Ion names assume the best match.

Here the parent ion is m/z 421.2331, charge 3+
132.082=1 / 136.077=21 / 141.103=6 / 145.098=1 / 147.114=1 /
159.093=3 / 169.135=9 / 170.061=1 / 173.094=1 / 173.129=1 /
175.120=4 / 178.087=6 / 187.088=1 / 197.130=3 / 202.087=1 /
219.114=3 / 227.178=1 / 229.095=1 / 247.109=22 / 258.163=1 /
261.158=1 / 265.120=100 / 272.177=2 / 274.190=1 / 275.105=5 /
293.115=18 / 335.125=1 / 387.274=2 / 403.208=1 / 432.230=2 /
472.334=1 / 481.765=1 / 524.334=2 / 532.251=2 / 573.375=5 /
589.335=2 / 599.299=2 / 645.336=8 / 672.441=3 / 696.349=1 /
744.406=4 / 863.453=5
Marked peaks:
immonium W	159.093
y1+	175.120
a2+	272.177
y2+	274.190
y3+	387.274
y8++	432.230
y9++	481.765
y4+	524.334
y8+	863.453
Candidate: LWVGNGE[Dehydrated]HIVR
ID confidence: 35%
Alternative assignments: none in contention
Precursor neutral mass: 1260.677 Da

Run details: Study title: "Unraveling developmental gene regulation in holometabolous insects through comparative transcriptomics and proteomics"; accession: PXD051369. The origin of the sample is Bombyx mori. Sample details: material: whole animal; time: egg, freshly laid (white); stage: egg. The proteins had been digested by trypsin. Tandem mass spectra were obtained on Orbitrap Exploris 480 by means of HCD fragmentation.